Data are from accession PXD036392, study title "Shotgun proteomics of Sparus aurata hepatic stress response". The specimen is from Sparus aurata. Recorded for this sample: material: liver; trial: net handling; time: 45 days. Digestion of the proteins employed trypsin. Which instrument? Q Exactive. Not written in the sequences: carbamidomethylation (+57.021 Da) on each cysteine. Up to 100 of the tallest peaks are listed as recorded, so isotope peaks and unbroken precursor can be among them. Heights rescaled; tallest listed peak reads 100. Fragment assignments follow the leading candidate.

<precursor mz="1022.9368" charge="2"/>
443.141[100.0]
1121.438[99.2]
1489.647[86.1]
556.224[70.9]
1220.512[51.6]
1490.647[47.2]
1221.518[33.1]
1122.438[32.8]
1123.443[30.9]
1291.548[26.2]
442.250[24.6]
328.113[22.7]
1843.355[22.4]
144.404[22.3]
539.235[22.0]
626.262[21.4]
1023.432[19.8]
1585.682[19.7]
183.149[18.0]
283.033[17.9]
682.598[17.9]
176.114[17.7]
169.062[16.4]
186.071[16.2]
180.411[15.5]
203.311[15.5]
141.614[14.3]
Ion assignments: PDDD internal = 443.141, y9 = 1121.438, y13 = 1489.647, b5 = 556.224, y10 = 1220.512, y13 M+1 = 1490.647, y10 M+1 = 1221.518, y9 M+1 = 1122.438, y9 M+2 = 1123.443, y11 = 1291.548, PDD internal = 328.113, y4 = 539.235, y5 = 626.262, a2 = 183.149
Peptide call: LPDDDPTAVSCTFSCTMK
P(correct): 0.90
Alternative assignments: none
PTMs: only the fixed ones; Mass error: +0.1 ppm; Bond coverage: 6 of 17